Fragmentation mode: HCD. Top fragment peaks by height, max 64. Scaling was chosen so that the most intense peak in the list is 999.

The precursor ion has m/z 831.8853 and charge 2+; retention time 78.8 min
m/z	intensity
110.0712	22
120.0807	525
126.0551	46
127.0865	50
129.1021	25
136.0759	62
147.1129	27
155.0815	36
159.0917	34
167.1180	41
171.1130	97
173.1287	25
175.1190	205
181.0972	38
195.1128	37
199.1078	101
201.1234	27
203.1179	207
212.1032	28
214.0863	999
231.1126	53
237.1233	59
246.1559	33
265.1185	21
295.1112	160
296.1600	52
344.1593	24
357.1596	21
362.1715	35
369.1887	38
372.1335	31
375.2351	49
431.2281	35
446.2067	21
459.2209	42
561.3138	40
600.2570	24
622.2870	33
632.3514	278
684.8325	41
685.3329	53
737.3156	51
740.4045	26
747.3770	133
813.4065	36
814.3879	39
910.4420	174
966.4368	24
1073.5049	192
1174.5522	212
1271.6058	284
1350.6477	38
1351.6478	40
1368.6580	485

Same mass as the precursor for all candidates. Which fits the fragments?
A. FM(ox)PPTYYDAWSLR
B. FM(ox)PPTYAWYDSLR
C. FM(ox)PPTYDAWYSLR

(A)

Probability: 0.99
Labelled peaks: 120.0807 F immonium, 136.0759 Y immonium, 159.0917 W immonium, 167.1180 internal PP-CO, 171.1130 internal PT-CO, 173.1287 internal SL-CO, 175.1190 y1, 181.0972 internal PT-H2O, 195.1128 internal PP, 199.1078 internal PT, 201.1234 internal SL, 231.1126 b2-CH4SO, 237.1233 internal TY-CO, 265.1185 internal TY, 295.1112 b2, 296.1600 internal PPT, 344.1593 internal PTY-H2O, 362.1715 internal PTY, 375.2351 y3, 459.2209 internal PPTY, 561.3138 y4, 622.2870 internal PPTYY, 632.3514 y5, 684.8325 y11++, 685.3329 y11++ iso1, 737.3156 internal PPTYYD, 747.3770 y6, 910.4420 y7, 1073.5049 y8, 1174.5522 y9, 1271.6058 y10, 1350.6477 y11-H2O, 1351.6478 y11-H2O iso1, 1368.6580 y11